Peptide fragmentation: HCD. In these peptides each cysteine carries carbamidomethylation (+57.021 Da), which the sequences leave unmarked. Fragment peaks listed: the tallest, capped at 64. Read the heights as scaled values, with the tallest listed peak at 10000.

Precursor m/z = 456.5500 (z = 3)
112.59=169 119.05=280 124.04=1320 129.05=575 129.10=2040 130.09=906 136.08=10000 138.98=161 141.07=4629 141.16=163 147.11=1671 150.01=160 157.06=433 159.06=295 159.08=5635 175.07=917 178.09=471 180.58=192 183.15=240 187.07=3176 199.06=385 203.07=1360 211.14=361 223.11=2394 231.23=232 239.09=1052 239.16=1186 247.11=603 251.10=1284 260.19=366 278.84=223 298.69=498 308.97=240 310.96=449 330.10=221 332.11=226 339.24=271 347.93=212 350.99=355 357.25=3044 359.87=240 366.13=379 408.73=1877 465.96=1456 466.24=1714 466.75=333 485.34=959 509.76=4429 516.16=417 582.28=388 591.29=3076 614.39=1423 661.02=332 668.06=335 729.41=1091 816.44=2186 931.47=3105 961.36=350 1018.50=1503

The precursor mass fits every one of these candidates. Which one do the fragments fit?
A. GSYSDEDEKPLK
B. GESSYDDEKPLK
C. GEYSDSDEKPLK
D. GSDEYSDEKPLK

Answer: C

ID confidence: 0.90
Fragment matches:
| m/z | ion |
|---|---|
| 136.08 | Y immonium |
| 159.08 | a2 |
| 509.76 | y9(2+) |
| 187.07 | b2 |
| 931.47 | y8 |
| 591.29 | y10(2+) |
| 357.25 | y3 |
| 223.11 | internal YS-28 |
| 816.44 | y7 |
| 129.10 | y1-18 |
| 408.73 | y7(2+) |
| 466.24 | y8(2+) |
| 147.11 | y1 |
| 1018.50 | y9 |
| 614.39 | y5 |
| 203.07 | internal SD |
| 251.10 | internal YS |
| 729.41 | y6 |
| 485.34 | y4 |
| 175.07 | internal SD-28 |
| 130.09 | y1-17 |
| 298.69 | y5-18(2+) |
| 582.28 | y10-18(2+) |
| 366.13 | internal YSD |
| 260.19 | y2 |
| 211.14 | internal PL |
| 339.24 | y3-18 |
| 183.15 | internal PL-28 |
| 332.11 | internal SDE |